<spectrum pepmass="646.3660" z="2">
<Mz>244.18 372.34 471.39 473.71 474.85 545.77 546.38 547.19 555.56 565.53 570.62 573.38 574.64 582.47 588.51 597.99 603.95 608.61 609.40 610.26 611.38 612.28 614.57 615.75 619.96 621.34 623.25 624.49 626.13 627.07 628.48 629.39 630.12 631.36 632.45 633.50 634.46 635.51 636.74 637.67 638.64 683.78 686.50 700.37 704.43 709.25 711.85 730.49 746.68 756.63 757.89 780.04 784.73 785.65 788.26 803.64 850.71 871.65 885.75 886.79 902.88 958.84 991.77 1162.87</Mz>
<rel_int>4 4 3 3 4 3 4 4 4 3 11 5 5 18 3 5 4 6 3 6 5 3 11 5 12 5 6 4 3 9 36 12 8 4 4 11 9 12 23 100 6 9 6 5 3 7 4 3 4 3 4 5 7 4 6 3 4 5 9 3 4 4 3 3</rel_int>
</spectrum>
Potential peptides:
1) EGGYTTIVVKPK (confidence 99%)
Modifications: none | Calculated mass: 1290.7184 Da | Observed mass: 1290.717 Da
Fragment assignments: 372.34 y(3)+ +KPK; 471.39 y(4)+ +V; 570.62 y(5)+ +V; 683.78 y(6)+ +I; 784.73 y(7)+ +T; 885.75 y(8)+ +T; 1162.87 y(11)+ +GGY; 704.43 b(7)-H2O+; 803.64 b(8)-H2O+; 637.67 precursor-H2O++; 785.65 y(7)+ isotope; 886.79 y(8)+ isotope

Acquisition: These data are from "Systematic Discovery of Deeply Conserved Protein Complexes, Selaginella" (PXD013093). Species: Selaginella moellendorffii. Sample details: run type: fraction series; material: green tissue; extract: native protein extract, size exclusion chromatography; fraction: SEC fraction 04. Digestion of the proteins employed trypsin. Spectra were acquired on Orbitrap Fusion Lumos. Expect fragment mass errors of up to 0.5 m/z.